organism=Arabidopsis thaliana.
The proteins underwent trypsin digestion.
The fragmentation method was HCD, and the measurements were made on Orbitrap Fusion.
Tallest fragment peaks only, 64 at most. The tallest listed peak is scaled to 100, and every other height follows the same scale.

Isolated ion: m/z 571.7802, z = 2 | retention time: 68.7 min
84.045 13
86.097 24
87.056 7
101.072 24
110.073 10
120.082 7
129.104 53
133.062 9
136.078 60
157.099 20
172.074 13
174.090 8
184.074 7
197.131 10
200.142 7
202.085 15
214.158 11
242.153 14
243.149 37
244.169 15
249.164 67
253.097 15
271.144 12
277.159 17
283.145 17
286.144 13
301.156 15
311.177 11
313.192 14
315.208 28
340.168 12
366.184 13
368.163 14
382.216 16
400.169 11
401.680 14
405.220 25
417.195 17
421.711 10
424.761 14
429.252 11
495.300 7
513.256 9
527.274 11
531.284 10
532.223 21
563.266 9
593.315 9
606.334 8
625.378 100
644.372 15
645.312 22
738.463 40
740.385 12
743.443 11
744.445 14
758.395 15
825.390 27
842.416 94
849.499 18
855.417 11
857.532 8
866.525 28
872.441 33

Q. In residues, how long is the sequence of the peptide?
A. 11 residues in total.

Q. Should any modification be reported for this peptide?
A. No reportable modification.

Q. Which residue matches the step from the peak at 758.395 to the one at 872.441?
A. gap=114.046; residue=asparagine (N); residue mass=114.043

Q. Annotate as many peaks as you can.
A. {"L/I immonium": 86.097, "a2": 87.056, "H immonium": 110.073, "F immonium": 120.082, "y1": 133.062, "b3": 172.074, "a4": 243.149, "b4": 271.144, "b5-NH3": 368.163, "y3-NH3": 400.169, "y3": 417.195, "y4": 532.223, "y5": 645.312, "y6-H2O": 740.385, "y6": 758.395, "y7-NH3": 855.417, "y7": 872.441}

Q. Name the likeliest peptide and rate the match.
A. GGGVNLIDHFN (near certain, 99%)

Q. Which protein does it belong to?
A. Protein BUNDLE SHEATH DEFECTIVE 2, chloroplastic (BSD2, Q9SN73), residues 88 to 98; the same sequence is also encoded elsewhere (other genes: 1).

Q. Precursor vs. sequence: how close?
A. Calc. m/z 571.7831, error -5.0 ppm.

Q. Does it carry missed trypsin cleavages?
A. Missed cleavages: none.

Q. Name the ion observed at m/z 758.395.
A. The m/z 758.395 peak is y6, meaning the last 6 residues (LIDHFN), charge 1+.